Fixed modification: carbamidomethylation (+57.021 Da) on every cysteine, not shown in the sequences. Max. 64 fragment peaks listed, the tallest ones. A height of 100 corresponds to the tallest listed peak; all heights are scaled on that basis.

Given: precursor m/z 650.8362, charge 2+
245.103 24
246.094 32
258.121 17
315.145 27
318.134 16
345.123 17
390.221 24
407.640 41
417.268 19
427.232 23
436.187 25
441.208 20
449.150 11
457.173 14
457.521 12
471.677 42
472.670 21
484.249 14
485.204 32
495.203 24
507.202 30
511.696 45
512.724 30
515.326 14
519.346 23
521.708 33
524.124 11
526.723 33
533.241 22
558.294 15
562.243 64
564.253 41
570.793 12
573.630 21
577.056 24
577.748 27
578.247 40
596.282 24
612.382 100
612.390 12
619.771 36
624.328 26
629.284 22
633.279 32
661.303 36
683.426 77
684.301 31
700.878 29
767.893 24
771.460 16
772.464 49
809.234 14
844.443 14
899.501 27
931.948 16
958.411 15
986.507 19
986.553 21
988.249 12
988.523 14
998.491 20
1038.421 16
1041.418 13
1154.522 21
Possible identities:
* GWASESAPVGALR - fairly high, 90%
Chemical formula: C57H89N17O18
Source protein: Acyl-CoA dehydrogenase, short-chain specific (CCNA_02129, A0A0H3C889)
Taxon: Caulobacter vibrioides
Neutral mass: 1299.658 Da
Stretches of unproven order: G1-A3, E5-S6, V9-R13
Fragment ions:
515.326 y5
612.382 y6
683.426 y7
899.501 y9
315.145 b3

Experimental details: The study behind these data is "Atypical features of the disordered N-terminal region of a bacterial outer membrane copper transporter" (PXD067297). Sample: Caulobacter vibrioides NA1000. Experimental condition: strain: NA1000; medium: PYE. The proteins underwent trypsin digestion. Instrument for these spectra: timsTOF Pro.